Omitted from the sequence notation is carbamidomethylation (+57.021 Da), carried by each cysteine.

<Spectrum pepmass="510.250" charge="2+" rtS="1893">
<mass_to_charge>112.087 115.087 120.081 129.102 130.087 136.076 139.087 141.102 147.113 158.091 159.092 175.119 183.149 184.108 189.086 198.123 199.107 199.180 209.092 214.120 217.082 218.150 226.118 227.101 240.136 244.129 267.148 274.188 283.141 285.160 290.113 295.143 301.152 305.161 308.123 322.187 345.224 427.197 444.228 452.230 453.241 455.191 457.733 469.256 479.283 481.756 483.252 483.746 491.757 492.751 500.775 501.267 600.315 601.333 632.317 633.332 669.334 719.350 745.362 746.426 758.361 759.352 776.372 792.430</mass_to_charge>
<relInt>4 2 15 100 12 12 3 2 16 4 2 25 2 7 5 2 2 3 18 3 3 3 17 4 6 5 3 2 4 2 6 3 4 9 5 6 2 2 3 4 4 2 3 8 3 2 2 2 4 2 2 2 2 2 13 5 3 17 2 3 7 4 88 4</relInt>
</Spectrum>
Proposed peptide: DKGSYFFR
How sure: confident
Other contenders: n/a
Modified residues: none; Elemental formula: C48H66N12O13; Theoretical neutral mass: 1018.4872 Da; Cleavages seen: 6 of 7; Precursor neutral mass: 1018.485 Da
Interpreted peaks: 112.087 immonium R-NH3, 120.081 immonium F, 136.076 immonium Y, 158.091 y1-NH3, 175.119 y1, 226.118 b2-H2O, 227.101 b2-NH3, 244.129 b2, 267.148 FF-CO internal, 283.141 b3-H2O, 290.113 GSY-H2O internal, 295.143 FF internal, 301.152 b3, 305.161 y2-NH3, 308.123 GSY internal, 322.187 y2, 444.228 y7-NH3++, 452.230 y3-NH3, 455.191 GSYF internal, 469.256 y3, 632.317 y4, 719.350 y5, 758.361 y6-H2O, 759.352 y6-NH3, 776.372 y6

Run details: Sample details: run type: standard. Fragmented by HCD. Sample: chemically synthesised peptides.